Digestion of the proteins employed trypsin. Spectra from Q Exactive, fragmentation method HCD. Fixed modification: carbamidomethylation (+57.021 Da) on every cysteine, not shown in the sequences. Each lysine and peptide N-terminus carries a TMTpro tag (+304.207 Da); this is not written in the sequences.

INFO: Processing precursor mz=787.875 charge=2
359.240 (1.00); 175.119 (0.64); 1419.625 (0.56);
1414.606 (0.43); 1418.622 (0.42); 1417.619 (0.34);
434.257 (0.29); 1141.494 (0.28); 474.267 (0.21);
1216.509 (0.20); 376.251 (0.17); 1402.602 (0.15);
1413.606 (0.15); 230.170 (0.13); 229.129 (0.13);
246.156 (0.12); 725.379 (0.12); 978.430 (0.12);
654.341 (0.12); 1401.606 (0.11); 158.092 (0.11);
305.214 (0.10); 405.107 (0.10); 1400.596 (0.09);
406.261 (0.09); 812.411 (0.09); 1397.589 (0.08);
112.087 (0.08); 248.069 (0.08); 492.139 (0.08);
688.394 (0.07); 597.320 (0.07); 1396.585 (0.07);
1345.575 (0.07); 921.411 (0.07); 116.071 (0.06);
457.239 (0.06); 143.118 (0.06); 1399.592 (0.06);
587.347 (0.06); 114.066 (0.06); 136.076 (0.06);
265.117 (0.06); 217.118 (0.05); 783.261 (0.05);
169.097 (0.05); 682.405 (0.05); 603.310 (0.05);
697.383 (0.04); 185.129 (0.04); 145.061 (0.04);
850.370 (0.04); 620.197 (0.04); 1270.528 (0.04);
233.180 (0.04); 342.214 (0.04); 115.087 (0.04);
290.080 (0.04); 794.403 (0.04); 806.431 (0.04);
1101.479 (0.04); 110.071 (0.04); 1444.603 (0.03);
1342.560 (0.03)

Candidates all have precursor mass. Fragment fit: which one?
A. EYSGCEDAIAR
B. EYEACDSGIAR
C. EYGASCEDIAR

Option: C; peptide: EYGASCEDIAR. b and y ions matched to peaks: 8 for A, 8 for B and 16 for C.

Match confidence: 0.99
Assigned peaks:
m/z 112.087: imm R-NH3
m/z 136.076: imm Y
m/z 158.092: y1-NH3
m/z 175.119: y1
m/z 185.129: internal IA
m/z 229.129: y2-NH3
m/z 246.156: y2
m/z 248.069: internal SC
m/z 290.080: internal CE
m/z 305.214: whole tag
m/z 342.214: y3-NH3
m/z 359.240: y3
m/z 405.107: internal CED
m/z 406.261: a1
m/z 434.257: b1
m/z 457.239: y4-NH3
m/z 474.267: y4
m/z 492.139: internal SCED
m/z 597.320: b2
m/z 603.310: y5
m/z 654.341: b3
m/z 697.383: a4
m/z 725.379: b4
m/z 794.403: b5-H2O
m/z 812.411: b5
m/z 850.370: y7
m/z 921.411: y8
m/z 978.430: y9
m/z 1101.479: b7
m/z 1141.494: y10
m/z 1216.509: b8